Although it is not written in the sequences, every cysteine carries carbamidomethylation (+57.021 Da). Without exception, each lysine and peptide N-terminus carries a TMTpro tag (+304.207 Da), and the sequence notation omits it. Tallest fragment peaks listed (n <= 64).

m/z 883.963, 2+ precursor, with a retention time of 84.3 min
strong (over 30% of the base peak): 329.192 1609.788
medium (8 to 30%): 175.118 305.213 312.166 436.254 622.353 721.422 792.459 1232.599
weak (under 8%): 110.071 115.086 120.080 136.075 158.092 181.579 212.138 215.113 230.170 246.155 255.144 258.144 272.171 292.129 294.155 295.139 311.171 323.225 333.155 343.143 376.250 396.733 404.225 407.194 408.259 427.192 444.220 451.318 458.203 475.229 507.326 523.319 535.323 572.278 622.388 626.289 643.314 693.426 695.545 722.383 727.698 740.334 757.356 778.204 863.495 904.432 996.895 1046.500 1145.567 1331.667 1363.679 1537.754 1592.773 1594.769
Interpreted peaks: 175.12 = y1, 272.17 = y2, 329.19 = y3, 444.22 = y4, 572.28 = y6, 643.31 = y7, 757.36 = y8, 904.43 = y9, 1046.50 = y11, 1145.57 = y12, 1232.60 = y13, 1331.67 = y14, 436.25 = b1, 535.32 = b2, 622.35 = b3, 721.42 = b4, 792.46 = b5, 863.50 = b6, 158.09 = y1-NH3, 255.14 = y2-NH3, 312.17 = y3-NH3, 427.19 = y4-NH3, 626.29 = y7-NH3, 740.33 = y8-NH3, 408.26 = a1, 507.33 = a2, 693.43 = a4, 258.14 = int SVA, 333.16 = int AFN, 120.08 = imm(F), 305.21 = tag ion
Interpretation: MVSVAAFNAAGDGPR
Chance of being right: 99%
Modifications: only the fixed ones
Monoisotopic mass: 1765.9106 Da
Explained intensity: 64%
Bonds covered: 13 of 14
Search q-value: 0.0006
Protein match: Protein sidekick-2 (Sdk2, Q6V4S5)
Measured neutral mass: 1765.911 Da
Peptide ends: one end was not made by the enzyme

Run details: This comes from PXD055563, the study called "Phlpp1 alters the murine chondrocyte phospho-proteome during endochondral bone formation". Source organism: Mus musculus. Recorded for this sample: material: chondrocytes; extract: total protein (unenriched); fraction: 11. Cleaved with trypsin. Tandem mass spectra were obtained on Orbitrap Fusion Lumos.